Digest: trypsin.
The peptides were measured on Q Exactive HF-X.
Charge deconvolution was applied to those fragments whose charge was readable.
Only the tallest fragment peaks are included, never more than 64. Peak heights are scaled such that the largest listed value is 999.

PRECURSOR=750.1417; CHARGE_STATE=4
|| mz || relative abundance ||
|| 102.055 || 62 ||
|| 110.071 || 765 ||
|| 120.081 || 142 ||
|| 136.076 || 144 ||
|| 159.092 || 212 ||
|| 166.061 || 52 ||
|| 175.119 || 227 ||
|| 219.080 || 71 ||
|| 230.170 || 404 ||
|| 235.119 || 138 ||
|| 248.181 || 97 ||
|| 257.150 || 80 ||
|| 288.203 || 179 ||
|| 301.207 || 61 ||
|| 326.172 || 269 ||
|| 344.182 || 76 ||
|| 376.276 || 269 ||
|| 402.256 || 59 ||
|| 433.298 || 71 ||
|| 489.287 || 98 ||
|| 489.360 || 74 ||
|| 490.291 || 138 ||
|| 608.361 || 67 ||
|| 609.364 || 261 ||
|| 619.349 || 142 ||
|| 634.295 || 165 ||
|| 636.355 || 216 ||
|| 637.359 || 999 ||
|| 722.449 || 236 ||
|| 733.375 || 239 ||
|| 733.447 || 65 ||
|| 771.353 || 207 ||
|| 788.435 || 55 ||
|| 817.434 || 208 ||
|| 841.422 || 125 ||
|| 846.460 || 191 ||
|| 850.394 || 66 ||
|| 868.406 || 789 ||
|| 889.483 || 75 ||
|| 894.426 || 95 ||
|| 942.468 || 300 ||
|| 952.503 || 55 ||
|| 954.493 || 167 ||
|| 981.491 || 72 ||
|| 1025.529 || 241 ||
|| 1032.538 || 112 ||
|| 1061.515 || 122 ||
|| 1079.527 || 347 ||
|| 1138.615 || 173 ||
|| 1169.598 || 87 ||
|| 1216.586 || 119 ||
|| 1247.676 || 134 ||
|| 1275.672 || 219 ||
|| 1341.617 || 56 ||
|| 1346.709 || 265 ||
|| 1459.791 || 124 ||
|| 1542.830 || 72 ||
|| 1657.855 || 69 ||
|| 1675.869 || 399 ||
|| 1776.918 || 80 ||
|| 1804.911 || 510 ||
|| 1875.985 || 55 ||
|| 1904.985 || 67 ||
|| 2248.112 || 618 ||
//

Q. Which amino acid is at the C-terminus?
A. R (arginine).

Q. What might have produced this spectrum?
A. (+229.16)-MEIVDHALHALTDEVIIPHSGWER
Estimated confidence: 99%

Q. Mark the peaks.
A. 175.119 y1 +R; 634.295 y5; 771.353 y6 +H; 868.406 y7 +P; 981.491 y8 +I; 817.434 b5; 954.493 b6 +H; 1025.529 b7 +A; 1138.615 b8 +L; 1275.672 b9 +H; 1346.709 b10 +A; 1459.791 b11 +L; 1675.869 b13 +TD; 1804.911 b14 +E; 850.394 y7-18; 1542.830 b12-18; 1657.855 b13-18; 1247.676 a9; 1776.918 a14; 235.119 int(PH); 102.055 Imm-E; 110.071 Imm-H; 159.092 Imm-W; 230.170 intact tag

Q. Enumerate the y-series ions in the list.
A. y1, y5, y6, y7 and y8.

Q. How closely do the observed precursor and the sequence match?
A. The deviation from the calculated m/z of 750.1418 is -0.1 ppm.

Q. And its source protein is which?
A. Catenin delta-1 (CTNND1, O60716), residues 487 to 510.

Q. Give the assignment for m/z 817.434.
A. m/z 817.434 is b5: the first 5 residues (MEIVD), charge 1+.